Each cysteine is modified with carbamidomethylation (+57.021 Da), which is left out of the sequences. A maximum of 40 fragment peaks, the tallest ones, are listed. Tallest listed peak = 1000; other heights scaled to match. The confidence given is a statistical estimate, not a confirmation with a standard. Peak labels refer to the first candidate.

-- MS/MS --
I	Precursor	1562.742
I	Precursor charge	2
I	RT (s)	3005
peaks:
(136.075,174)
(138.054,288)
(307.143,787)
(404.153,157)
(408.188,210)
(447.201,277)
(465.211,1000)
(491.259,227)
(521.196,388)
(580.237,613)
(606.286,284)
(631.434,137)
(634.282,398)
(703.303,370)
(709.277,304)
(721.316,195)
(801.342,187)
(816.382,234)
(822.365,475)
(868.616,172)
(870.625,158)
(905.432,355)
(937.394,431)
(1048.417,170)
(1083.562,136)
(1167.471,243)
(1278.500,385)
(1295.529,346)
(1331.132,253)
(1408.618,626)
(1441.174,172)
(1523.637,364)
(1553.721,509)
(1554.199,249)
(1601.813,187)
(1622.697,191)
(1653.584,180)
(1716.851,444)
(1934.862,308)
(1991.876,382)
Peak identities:
- y2 +CK, 307.143
- y3 +T, 408.188
- y4 +G, 465.211
- y5 +D, 580.237
- y6 +E, 709.277
- y7 +L, 822.365
- y8 +D, 937.394
- y10 +TE, 1167.471
- y11 +Q, 1295.529
- y12 +I, 1408.618
- y13 +D, 1523.637
- y14 +V, 1622.697
- y17 +PSK, 1934.862
- y18 +G, 1991.876
- y25++, 1331.132
- y27++ +YG, 1441.174
- b6, 521.196
- b7 +I, 634.282
- b8 +S, 721.316
- b10 +LA, 905.432
- b17, 1601.813
- b18 +D, 1716.851
- y4-H2O, 447.201
- y9-H2O, 1048.417
- y11-NH3, 1278.500
- b8-H2O, 703.303
- b9-H2O, 816.382
- a7, 606.286
- prec-H2O++, 1553.721
- prec-NH3++, 1554.199
- immonium Y, 136.075
Proposed sequence: DAGYGGISLAVEGPSKVDIQTEDLEDGTCK, near certain, 99%
Molecular formula: C131H210N34O52S
Bonds covered: 20 of 29
Protein: Filamin-B (FLNB, O75369)
Taxon: Homo sapiens
Observed mass: 3123.469 Da

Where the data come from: Sample origin: Homo sapiens. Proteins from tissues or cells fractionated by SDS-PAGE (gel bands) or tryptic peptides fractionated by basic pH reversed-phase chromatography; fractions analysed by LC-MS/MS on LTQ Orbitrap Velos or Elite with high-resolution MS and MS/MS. Recorded for this sample: clinical group: histologically normal; time: fetal; material: testis; extract: basic reversed-phase peptide fractionation; method: basic reversed-phase fractionation, LTQ Orbitrap Elite; fraction: 21. The enzyme used for digestion was trypsin. Frag. method: HCD.